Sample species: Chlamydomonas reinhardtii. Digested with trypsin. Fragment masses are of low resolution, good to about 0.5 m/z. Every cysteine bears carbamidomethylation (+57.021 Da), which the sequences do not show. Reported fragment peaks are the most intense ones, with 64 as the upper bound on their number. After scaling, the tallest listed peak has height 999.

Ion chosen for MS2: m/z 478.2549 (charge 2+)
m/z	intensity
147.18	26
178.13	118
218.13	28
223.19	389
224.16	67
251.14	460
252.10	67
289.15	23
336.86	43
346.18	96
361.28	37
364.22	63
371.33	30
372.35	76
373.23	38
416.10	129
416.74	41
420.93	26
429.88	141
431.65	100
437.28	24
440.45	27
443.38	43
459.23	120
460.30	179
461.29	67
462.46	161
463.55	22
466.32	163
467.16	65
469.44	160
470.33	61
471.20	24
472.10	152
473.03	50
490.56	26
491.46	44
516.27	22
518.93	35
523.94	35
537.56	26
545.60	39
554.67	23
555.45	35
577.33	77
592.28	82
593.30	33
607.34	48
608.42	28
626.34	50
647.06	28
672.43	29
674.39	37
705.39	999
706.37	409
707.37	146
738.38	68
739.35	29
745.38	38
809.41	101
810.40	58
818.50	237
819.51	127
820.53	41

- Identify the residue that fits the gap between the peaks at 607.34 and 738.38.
  That is a gap of 131.04, so it matches methionine (M) (residue mass 131.04).

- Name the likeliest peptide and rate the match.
  HILDQMAK
Confidence: 0.99

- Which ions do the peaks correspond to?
  m/z 147.18: y1 +K
m/z 218.13: y2 +A
m/z 592.28: y5 +DQM
m/z 705.39: y6 +L
m/z 818.50: y7 +I
m/z 251.14: b2 +HI
m/z 364.22: b3 +L
m/z 607.34: b5 +DQ
m/z 738.38: b6 +M
m/z 809.41: b7 +A
m/z 459.23: y4-H2O
m/z 460.30: y4-NH3
m/z 346.18: b3-H2O
m/z 223.19: a2
m/z 469.44: p-H2O++
m/z 593.30: y5 M+1
m/z 706.37: y6 M+1
m/z 739.35: b6 M+1
m/z 810.40: b7 M+1
m/z 819.51: y7 M+1

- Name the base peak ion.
  You are looking at y6 at m/z 705.39, which corresponds to the last 6 residues (LDQMAK), charge 1+.

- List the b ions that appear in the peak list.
  b2, b3, b5, b6 and b7.

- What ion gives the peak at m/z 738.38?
  The peak at m/z 738.38 is assigned to b6, which represents the first 6 residues (HILDQM), charge 1+.